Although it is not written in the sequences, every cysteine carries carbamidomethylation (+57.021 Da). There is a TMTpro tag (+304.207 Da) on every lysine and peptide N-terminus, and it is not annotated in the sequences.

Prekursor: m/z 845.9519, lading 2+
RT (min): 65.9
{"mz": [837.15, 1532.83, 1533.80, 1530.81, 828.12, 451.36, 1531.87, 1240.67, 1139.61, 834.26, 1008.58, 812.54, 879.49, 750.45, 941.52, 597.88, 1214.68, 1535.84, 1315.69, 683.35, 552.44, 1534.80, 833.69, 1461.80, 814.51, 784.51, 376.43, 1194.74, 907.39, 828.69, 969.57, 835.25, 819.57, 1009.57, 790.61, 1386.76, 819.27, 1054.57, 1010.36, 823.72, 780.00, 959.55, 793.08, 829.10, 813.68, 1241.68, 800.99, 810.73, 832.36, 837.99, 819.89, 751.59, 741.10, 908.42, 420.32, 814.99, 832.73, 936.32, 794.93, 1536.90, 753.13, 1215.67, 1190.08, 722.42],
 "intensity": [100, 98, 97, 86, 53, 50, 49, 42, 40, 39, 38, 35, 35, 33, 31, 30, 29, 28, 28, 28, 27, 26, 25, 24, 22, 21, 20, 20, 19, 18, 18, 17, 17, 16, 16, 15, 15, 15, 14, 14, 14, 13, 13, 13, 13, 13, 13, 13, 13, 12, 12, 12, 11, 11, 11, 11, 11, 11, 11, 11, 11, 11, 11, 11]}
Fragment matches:
precursor-H2O++: 837.15
y1+: 451.36
b8+: 1240.67
b7+: 1139.61
b6+: 1008.58
y4+: 812.54
b5+: 879.49
b4+: 750.45
y5+: 941.52
y7+: 1214.68
y8+: 1315.69
y3+: 683.35
y2+: 552.44
b1+: 376.43
b6+ isotope: 1009.57
y6+: 1054.57
y4+ isotope: 813.68
b8+ isotope: 1241.68
b4+ isotope: 751.59
y7+ isotope: 1215.67
Best match: ATCLEEMTK (prob. 0.99)
Formula: C59[13C]14H125N13[15N]4O23S2; Calculated mass: 1689.8927 Da; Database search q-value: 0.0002; Organism: Homo sapiens; Measured neutral mass: 1689.889 Da

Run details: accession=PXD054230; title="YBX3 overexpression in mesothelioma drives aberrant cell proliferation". Species of origin: Homo sapiens. OOPS (AGPC phase partition) interfaces and inputs solubilised in RapiGest, reduced, alkylated, trypsin digested, TMTpro labelled, high-pH reverse-phase fractionated; nano-LC C18 on Orbitrap Eclipse, DDA with TMT MS2/MS3. Conditions of this sample: material: cultured cells; extract: OOPS interface (RNA-bound proteins); mixed conditions: mesothelioma patient-derived cell lines 7T, 8T, 13T and healthy primary control cells. Peptides were generated by digestion with trypsin. Fragmentation was done with CID. Fragment masses are of low resolution, good to about 0.5 m/z.